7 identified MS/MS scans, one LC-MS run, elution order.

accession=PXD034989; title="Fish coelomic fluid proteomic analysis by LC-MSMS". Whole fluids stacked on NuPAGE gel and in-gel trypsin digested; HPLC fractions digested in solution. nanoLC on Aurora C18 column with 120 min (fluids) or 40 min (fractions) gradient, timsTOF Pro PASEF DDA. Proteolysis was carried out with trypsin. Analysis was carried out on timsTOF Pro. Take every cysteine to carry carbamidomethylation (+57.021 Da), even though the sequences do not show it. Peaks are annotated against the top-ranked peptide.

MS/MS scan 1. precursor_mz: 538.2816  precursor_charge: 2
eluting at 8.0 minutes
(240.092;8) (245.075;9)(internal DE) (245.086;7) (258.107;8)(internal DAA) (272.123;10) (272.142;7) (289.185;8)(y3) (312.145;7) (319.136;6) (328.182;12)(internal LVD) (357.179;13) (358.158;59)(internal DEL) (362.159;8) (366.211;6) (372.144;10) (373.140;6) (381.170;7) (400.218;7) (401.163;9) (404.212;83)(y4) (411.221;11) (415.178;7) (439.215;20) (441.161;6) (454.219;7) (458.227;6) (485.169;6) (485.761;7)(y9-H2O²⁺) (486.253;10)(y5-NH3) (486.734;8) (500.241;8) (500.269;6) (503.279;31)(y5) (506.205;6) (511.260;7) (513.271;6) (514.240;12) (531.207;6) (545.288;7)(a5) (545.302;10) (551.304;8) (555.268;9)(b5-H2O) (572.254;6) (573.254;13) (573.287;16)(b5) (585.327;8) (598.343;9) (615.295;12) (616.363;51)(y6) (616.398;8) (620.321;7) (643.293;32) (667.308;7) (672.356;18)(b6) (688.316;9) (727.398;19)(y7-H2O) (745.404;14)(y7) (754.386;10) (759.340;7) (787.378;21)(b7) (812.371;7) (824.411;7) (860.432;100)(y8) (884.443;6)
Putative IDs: {"SKDELVDAAK": "99%"}

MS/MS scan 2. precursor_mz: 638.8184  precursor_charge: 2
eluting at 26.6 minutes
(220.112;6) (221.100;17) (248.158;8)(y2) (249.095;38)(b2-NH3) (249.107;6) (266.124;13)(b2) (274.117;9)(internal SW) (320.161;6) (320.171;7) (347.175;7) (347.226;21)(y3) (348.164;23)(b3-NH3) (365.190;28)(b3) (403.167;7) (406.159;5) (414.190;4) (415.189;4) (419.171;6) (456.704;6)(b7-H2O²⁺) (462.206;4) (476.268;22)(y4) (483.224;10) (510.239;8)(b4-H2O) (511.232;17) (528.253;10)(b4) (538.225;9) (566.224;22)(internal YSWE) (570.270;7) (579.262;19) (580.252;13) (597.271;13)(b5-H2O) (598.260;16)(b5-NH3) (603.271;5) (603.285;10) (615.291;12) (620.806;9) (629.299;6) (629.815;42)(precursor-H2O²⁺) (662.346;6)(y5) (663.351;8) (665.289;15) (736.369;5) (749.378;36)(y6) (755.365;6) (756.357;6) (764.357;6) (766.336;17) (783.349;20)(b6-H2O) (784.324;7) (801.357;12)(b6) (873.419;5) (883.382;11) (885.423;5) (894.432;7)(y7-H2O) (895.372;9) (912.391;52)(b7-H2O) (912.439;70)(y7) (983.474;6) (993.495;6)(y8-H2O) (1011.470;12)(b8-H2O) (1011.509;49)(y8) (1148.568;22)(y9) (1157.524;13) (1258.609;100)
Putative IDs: {"QHVYSWEVTK": "99%"}

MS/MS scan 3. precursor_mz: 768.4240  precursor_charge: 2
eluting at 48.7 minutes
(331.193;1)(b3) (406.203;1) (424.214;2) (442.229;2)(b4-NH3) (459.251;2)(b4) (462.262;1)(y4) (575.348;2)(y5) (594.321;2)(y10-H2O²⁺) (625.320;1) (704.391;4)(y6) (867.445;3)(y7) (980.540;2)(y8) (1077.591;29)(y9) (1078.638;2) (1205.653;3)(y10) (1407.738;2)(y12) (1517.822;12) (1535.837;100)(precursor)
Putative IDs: {"KTTQPLYELVTSR": "99%"}

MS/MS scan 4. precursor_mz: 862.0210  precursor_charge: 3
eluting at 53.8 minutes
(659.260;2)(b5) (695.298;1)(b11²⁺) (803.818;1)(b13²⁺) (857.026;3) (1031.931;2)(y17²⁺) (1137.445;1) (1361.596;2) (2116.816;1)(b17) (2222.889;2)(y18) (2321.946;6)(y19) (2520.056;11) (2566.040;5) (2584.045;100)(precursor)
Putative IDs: {"FDVCHEDKPNFGCFSM(ox)EAYSK": "90%"}

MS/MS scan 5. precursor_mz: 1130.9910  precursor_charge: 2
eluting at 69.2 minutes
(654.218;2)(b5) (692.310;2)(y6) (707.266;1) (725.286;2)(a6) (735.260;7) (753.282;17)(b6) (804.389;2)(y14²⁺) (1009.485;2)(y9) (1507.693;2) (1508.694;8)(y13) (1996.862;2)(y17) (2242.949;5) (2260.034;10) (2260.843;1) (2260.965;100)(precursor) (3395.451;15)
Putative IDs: {"YTCDNVPLCEGFLCAQTGR": "90%"}

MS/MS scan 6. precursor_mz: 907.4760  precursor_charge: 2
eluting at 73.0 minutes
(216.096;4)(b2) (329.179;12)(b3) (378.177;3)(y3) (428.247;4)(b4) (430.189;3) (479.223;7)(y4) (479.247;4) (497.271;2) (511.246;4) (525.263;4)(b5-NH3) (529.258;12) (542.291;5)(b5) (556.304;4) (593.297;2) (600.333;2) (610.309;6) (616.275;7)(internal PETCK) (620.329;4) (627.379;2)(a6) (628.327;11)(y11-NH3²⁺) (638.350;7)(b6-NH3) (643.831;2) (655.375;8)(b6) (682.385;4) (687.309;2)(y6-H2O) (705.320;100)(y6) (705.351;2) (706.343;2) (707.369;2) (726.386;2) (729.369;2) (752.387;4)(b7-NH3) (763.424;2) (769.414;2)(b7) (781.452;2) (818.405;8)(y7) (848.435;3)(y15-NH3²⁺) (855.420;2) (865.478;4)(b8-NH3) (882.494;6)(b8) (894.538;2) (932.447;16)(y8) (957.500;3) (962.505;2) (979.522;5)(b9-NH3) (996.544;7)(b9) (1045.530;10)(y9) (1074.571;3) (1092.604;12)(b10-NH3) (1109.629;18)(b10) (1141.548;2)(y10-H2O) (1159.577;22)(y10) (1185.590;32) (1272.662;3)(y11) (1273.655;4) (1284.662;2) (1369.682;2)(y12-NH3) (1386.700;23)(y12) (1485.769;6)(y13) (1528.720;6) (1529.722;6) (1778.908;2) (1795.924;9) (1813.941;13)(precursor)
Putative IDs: {"TNLVNLNLNIPETCKA": "99%"}
Probably mixed in: AETQVVPMPLSDIDAAR (2+, m/z 906.96): b4 430.189, b5 529.258, y9 957.500, y11 1185.590, y12 1284.662

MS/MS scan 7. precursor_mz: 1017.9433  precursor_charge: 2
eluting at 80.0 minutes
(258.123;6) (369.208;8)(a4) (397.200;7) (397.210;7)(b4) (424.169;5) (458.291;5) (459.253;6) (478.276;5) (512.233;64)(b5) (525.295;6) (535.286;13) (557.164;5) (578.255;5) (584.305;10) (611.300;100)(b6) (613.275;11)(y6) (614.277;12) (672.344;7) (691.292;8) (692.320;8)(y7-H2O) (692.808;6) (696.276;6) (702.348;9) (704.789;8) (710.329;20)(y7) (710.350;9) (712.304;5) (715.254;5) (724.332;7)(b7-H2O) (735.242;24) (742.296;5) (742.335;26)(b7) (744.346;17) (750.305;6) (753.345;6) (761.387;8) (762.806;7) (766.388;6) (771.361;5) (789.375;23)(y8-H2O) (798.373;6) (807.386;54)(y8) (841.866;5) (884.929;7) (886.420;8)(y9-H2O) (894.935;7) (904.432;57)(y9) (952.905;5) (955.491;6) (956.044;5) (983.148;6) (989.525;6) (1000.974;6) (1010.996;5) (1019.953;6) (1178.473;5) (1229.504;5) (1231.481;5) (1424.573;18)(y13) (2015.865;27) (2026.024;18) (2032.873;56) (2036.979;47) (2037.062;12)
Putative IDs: {"(pyro)-QSVVDVMCNDPPPPPTDSP": "90%"}